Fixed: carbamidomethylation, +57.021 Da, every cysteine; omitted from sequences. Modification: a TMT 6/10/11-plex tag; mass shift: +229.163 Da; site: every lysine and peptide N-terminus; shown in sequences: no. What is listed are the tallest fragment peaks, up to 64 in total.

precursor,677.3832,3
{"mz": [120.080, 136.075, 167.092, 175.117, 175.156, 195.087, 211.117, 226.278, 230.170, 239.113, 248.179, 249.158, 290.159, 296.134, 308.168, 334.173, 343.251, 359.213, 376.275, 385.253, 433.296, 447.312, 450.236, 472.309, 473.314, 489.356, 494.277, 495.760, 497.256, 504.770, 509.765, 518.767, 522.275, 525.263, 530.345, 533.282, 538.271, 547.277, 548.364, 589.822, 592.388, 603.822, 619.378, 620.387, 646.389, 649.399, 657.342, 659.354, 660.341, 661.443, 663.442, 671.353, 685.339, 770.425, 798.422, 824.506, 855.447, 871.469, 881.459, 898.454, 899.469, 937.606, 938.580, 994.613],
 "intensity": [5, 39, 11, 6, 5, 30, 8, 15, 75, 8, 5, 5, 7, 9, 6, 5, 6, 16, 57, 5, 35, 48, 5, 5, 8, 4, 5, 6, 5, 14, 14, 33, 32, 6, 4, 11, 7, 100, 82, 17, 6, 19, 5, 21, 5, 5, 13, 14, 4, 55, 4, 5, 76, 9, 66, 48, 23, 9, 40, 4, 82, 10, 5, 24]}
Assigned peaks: imm(Y) at 136.075 | internal-HG-CO at 167.092 | internal-HG at 195.087 | internal-TH-CO at 211.117 | whole tag at 230.170 | internal-TH at 239.113 | internal-THG at 296.134 | internal-HGL at 308.168 | internal-GLY at 334.173 | b1 at 359.213 | y1 at 376.275 | y2 at 447.312 | a2 at 494.277 | b6-H2O^2+ at 509.765 | b6^2+ at 518.767 | b2 at 522.275 | y3-H2O at 530.345 | b7-H2O^2+ at 538.271 | b7^2+ at 547.277 | y3 at 548.364 | b8^2+ at 603.822 | a3 at 657.342 | y4 at 661.443 | b3 at 685.339 | a4 at 770.425 | b4 at 798.422 | y5 at 824.506 | a5 at 871.469 | b5-H2O at 881.459 | b5 at 899.469 | y7 at 994.613
Suggested sequence: EYYLTHGLYLTAK, probability 99%
Monoisotopic mass: 2029.1290 Da
Intensity explained: 78%
Bond coverage: 12 of 12
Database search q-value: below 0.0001
Species: Homo sapiens
Residues whose order the peaks leave open: none

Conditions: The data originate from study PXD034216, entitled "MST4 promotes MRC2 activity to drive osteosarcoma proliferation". The sample was taken from Homo sapiens. Experimental condition: strain: SaOS-2; material: osteosarcoma cells; tmt mix: MST4 overexpression and empty vector control, three replicates each. Protein digestion was performed with trypsin. The spectra come from Orbitrap Fusion, and fragmentation was by HCD.